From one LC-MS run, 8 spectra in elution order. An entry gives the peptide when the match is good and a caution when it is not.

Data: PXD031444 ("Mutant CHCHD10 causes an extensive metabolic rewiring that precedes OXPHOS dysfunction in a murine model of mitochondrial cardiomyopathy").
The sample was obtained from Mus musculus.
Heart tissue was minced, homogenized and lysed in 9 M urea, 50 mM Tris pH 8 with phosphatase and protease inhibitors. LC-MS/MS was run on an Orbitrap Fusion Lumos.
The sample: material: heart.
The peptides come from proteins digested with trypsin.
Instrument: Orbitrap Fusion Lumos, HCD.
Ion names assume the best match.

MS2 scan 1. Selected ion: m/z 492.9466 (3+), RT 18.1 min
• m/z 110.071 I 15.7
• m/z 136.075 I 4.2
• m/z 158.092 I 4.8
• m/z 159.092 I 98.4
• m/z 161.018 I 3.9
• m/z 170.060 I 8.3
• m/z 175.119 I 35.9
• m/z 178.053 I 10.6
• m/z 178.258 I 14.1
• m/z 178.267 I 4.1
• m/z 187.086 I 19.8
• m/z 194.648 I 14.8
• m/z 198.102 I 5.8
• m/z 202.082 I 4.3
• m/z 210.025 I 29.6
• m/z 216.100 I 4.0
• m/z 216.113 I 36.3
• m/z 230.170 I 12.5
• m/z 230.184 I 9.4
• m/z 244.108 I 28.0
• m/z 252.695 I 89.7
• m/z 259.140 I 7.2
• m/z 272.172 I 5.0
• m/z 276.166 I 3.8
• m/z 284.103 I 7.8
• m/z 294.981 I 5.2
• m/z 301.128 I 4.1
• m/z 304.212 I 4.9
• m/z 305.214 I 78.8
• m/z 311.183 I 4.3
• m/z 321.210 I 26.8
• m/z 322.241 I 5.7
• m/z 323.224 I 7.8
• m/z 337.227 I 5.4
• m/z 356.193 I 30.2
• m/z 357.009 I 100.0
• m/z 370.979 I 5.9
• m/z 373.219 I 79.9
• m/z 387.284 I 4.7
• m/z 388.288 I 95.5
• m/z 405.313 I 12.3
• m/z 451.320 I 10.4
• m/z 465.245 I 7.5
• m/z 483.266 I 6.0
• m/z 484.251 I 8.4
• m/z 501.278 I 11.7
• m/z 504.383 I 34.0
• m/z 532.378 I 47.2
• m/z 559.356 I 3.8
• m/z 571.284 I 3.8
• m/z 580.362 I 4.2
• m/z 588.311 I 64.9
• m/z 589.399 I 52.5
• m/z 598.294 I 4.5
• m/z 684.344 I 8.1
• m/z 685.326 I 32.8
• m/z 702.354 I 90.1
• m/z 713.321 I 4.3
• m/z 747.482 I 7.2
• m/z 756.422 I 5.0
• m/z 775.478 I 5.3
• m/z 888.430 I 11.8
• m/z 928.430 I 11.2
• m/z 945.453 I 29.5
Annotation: y1 175.119, y2 276.166, y3 373.219, y4 501.278, y5 588.311, y6 702.354, y7 888.430, y8 945.453, b2 532.378, b3 589.399, b4 775.478, y1-NH3 158.092, y2-NH3 259.140, y3-NH3 356.193, y4-H2O 483.266, y4-NH3 484.251, y5-NH3 571.284, y6-H2O 684.344, y6-NH3 685.326, y8-NH3 928.430, a1 405.313, a2 504.383, a4 747.482, NS internal 202.082, SQ internal 216.100, GW-CO internal 216.113, GW internal 244.108, WN internal 301.128, immonium W 159.092, whole tag 305.214
Possible peptides:
  K[TMTpro]VGWNSQPTR [0.85]
  [TMTpro]-KVGWNSQPTR [0.10]
Same sequence; the site is what is uncertain.
Theoretical neutral mass: 1475.8170 Da
From protein: Isobutyryl-CoA dehydrogenase, mitochondrial (Acad8, Q9D7B6)
Protein positions: 233-242

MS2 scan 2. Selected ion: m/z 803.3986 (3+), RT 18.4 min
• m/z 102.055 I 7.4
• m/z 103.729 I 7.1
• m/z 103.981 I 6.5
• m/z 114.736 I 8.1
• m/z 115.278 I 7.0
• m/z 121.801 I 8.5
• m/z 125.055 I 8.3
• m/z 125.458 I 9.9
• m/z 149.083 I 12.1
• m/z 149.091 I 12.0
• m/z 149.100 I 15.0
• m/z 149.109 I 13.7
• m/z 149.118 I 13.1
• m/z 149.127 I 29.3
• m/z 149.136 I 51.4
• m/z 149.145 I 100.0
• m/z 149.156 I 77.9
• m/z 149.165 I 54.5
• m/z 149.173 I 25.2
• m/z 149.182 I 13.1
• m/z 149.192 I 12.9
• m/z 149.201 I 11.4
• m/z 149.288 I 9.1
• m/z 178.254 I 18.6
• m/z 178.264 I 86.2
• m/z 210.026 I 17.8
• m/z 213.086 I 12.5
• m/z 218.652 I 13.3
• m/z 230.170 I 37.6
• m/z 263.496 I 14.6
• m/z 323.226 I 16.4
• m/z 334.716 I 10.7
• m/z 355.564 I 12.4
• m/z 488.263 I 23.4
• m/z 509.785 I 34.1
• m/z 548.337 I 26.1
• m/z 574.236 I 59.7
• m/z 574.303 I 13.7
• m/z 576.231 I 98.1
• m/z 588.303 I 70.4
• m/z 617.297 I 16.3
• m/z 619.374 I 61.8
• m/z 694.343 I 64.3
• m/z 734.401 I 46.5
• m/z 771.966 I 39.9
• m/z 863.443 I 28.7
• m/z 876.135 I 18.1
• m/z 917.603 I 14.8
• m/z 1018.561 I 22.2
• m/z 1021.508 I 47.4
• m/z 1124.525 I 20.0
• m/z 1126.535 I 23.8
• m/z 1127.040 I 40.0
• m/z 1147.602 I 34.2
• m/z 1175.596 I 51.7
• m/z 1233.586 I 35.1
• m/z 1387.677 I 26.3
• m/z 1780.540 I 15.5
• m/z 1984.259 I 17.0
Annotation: y2 548.337, y3 619.374, y4 734.401, y5 863.443, y7 1021.508, y9 1233.586, y9++ 617.297, b5++ 488.263, b7 1175.596, b7++ 588.303, b9 1387.677, b9++ 694.343, a7 1147.602, immonium E 102.055
Possible peptides:
  [TMTpro]-QREEQAEPDGTEDAD[Dehydrated]K[TMTpro] [0.40]

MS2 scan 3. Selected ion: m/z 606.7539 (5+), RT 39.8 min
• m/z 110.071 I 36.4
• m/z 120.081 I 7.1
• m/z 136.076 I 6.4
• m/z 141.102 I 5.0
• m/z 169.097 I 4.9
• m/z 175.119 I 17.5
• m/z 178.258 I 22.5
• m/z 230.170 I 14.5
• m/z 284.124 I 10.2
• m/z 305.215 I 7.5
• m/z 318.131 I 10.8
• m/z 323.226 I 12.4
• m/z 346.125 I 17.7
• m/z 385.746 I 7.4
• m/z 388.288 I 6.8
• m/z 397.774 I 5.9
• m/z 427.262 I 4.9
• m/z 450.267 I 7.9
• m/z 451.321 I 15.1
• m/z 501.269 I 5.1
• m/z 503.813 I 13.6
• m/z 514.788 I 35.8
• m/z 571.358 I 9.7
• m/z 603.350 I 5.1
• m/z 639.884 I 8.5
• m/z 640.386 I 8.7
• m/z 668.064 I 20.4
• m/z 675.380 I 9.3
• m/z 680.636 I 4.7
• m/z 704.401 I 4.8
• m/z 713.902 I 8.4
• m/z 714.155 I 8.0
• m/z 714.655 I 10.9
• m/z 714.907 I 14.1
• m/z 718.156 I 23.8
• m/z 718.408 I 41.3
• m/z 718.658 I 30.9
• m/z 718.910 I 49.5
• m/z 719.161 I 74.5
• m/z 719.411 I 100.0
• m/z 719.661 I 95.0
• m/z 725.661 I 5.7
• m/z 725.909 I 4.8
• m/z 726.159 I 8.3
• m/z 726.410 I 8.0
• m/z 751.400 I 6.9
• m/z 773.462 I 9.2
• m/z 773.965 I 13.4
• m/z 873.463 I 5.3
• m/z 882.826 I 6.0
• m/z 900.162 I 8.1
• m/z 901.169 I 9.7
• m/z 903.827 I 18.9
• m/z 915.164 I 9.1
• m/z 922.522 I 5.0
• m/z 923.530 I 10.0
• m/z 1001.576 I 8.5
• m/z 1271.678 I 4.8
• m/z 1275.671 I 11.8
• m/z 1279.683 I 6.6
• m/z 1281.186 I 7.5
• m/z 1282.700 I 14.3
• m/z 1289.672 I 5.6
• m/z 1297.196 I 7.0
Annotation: y1 175.119, y3++ 385.746, y4++ 450.267, y5++ 514.788, y11+++ 675.380, b2++ 397.774, b4++ 503.813, b10+++ 668.064, p-NH3^5 603.350, immonium Y 136.076, whole tag 305.215
Possible peptides:
  [TMTpro]-GK[TMTpro]PDVVVK[TMTpro]EDEEYK[TMTpro]R with a sodium ion in place of a proton (+21.982 Da); the site is not settled [0.40]

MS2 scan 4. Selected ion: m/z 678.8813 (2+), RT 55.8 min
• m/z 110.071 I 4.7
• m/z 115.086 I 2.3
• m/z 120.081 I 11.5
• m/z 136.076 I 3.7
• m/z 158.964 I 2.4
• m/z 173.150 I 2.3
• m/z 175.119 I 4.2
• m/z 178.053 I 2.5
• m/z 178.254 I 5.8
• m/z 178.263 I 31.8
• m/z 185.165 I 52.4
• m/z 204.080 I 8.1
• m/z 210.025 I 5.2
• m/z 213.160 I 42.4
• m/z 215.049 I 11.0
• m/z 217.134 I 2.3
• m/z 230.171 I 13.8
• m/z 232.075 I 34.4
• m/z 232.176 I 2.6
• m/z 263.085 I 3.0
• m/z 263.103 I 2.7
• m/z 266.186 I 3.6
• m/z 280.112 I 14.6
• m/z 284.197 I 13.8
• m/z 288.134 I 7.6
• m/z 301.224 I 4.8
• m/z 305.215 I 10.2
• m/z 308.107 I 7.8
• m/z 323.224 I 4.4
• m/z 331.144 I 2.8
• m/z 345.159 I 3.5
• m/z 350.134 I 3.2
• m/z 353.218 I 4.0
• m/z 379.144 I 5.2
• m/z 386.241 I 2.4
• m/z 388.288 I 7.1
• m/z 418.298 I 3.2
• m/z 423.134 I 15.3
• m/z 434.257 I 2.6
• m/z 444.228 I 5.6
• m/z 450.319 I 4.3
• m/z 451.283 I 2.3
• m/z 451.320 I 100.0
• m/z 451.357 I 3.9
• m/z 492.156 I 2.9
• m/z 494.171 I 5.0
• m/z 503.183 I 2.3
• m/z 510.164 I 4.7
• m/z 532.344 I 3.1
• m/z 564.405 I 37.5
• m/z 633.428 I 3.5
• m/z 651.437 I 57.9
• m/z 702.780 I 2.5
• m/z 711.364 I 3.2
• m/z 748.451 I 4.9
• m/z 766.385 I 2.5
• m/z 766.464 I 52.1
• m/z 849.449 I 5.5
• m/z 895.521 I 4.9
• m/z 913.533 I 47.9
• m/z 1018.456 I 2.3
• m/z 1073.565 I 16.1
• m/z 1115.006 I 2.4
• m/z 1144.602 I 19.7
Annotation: y1 451.320, y2 564.405, y3 651.437, y4 766.464, y5 913.533, y6 1073.565, y7 1144.602, b2 213.160, b3 284.197, b4 444.228, y3-H2O 633.428, y4-H2O 748.451, y5-H2O 895.521, b3-H2O 266.186, a2 185.165, AC[Carbamidomethyl]-CO internal 204.080, AC[Carbamidomethyl] internal 232.075, FD internal 263.103, C[Carbamidomethyl]F-CO internal 280.112, C[Carbamidomethyl]F internal 308.107, IAC[Carbamidomethyl] internal 345.159, FDS internal 350.134, AC[Carbamidomethyl]F internal 379.144, C[Carbamidomethyl]FD internal 423.134, AC[Carbamidomethyl]FD internal 494.171, C[Carbamidomethyl]FDS internal 510.164, immonium F 120.081, whole tag 305.215
Possible peptides:
  VIAC[Carbamidomethyl]FDSLK[TMTpro] [0.99]
Theoretical neutral mass: 1355.7444 Da

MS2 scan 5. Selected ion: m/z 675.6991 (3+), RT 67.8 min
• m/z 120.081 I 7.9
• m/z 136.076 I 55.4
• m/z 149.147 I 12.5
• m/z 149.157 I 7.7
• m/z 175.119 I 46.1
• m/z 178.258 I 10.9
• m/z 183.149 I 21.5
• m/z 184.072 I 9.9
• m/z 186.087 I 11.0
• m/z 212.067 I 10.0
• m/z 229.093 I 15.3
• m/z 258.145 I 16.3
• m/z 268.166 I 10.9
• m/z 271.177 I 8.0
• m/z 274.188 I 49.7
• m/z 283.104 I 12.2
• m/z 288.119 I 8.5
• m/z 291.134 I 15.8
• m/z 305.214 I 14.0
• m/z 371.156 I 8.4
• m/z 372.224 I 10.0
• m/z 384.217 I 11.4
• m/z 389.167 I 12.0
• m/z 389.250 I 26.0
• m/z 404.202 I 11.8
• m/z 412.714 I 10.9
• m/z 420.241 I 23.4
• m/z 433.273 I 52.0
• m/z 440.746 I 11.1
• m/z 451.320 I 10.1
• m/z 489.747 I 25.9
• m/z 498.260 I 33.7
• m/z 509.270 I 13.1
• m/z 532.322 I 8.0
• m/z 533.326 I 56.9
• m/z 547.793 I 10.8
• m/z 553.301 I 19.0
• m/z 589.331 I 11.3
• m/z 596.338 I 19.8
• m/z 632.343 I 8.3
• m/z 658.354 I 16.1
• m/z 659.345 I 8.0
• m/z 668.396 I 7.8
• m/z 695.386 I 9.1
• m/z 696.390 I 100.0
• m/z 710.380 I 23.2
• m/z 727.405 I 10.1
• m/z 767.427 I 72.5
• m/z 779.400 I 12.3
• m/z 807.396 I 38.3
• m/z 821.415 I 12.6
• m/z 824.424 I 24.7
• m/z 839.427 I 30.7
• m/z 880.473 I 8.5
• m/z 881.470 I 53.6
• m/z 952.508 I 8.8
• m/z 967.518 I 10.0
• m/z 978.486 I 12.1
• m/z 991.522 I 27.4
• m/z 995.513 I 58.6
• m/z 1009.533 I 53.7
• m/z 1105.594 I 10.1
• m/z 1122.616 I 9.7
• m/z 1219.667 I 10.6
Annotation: none
Possible peptides: no peptide assigned

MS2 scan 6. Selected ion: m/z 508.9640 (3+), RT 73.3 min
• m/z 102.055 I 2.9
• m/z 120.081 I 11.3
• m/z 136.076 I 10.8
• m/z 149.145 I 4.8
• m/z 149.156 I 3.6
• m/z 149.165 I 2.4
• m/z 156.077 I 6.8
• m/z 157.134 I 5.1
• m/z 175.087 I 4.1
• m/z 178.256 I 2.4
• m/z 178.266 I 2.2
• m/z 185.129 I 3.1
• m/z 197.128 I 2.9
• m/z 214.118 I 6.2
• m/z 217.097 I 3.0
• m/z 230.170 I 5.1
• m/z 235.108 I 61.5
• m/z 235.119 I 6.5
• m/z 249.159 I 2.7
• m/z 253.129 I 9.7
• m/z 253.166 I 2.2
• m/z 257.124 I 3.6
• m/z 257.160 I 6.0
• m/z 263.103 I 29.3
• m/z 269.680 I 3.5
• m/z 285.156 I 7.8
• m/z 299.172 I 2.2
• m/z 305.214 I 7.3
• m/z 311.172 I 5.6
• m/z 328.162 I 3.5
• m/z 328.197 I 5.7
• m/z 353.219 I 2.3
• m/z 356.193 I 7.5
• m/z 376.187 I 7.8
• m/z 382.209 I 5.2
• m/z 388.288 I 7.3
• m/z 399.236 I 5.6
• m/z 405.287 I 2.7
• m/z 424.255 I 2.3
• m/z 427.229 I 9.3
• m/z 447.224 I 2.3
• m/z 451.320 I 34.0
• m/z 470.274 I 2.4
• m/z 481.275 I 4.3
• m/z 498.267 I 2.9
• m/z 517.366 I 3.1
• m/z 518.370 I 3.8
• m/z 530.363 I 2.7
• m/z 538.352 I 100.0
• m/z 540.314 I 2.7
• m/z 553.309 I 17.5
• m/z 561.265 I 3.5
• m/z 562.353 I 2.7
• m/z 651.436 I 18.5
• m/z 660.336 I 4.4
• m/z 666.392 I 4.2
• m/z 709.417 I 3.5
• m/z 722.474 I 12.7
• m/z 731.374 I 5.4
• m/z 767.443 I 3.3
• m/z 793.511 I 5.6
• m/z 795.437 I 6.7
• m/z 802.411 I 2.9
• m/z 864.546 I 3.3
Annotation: y1 451.320, y3 651.436, y4 722.474, y5 793.511, y6 864.546, b4 731.374, b5 802.411, a1 424.255, whole tag 305.214
Possible peptides:
  [TMTpro]-M[Oxidation]AHAAASIK[TMTpro] as its M+1 isotope [0.85]
  [TMTpro]-M[Oxidation]AHAAAISK[TMTpro] as its M+1 isotope [0.05]
These differ by one swap of neighbours.
Theoretical neutral mass: 1522.8787 Da
From protein: Isoform 7 of Ankyrin-2 (Ank2, Q8C8R3-7)
Protein positions: 1-9

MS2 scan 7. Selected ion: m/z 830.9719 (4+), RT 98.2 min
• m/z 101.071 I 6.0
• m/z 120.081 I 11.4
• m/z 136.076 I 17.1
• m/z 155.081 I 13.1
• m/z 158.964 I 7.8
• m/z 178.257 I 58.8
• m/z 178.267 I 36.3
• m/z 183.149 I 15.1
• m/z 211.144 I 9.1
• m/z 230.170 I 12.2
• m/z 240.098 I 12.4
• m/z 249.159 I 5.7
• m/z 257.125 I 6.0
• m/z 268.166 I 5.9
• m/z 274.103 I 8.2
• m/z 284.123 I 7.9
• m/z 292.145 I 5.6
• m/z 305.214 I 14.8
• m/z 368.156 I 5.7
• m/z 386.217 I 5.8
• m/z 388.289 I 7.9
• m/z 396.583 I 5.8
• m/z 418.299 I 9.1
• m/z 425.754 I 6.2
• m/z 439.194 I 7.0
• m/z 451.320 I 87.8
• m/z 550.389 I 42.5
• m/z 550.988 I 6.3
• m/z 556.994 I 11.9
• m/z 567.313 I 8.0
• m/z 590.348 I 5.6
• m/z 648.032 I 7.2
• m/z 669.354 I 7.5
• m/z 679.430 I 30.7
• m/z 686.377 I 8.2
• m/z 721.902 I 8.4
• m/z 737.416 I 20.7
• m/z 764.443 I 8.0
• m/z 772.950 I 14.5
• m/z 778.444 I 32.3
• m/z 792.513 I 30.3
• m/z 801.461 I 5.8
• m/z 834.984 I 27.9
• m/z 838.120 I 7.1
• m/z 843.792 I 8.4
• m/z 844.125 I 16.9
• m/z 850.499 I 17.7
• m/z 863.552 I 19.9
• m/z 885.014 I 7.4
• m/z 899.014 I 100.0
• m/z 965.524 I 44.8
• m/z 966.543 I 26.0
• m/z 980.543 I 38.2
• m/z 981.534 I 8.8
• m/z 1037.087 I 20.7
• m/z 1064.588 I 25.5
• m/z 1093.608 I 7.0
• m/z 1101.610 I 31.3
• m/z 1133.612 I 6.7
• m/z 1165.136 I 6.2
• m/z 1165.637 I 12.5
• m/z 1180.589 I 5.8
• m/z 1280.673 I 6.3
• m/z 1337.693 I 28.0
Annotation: y1 451.320, y2 550.389, y3 679.430, y4 792.513, y5 863.552, b10++ 686.377, b11++ 721.902, b12++ 778.444, b13++ 834.984, b13+++ 556.994, b14++ 899.014, b15++ 980.543, b16++ 1037.087, b17++ 1101.610, b18++ 1165.637, b20+++ 843.792, GP internal 155.081, PL-CO internal 183.149, PL internal 211.144, QQ internal 257.125, GPL internal 268.166, immonium Q 101.071, immonium Y 136.076, whole tag 305.214, b20+++ isotope 844.125
Possible peptides:
  [TMTpro]-KSPTGPLDRDALLQYLEQQALEVK[TMTpro] [0.55]
  K[TMTpro]SPTGPLDRDALLQYLEQQALEVK[TMTpro] [0.45]
Same sequence; the site is what is uncertain.
From protein: Tropomodulin-4 (Tmod4, Q9JLH8)
Protein positions: 57-80

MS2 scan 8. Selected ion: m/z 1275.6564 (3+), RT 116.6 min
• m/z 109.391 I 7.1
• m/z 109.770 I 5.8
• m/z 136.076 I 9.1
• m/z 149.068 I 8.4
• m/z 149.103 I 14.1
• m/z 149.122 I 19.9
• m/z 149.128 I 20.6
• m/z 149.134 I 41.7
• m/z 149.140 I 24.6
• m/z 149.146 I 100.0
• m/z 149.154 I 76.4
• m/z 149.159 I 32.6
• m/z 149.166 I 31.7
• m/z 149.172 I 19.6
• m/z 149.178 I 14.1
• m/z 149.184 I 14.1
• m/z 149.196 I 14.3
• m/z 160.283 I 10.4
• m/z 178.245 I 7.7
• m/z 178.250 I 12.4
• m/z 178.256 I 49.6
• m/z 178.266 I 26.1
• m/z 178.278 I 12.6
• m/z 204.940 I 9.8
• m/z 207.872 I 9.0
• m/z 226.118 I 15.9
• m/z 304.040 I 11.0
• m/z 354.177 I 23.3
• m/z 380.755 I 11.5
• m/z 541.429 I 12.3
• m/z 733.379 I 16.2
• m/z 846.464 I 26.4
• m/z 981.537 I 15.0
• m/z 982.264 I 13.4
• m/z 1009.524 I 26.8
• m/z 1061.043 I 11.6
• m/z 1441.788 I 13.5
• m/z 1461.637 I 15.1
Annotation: y12 1441.788, b4 733.379, b5 846.464, b6 1009.524, a6 981.537, immonium Y 136.076
Possible peptides:
  [TMTpro]-GENQLYC[Carbamidomethyl]YEVTPQQPALSPVTQC[Carbamidomethyl]ILENVLR as its M+1 isotope [0.60]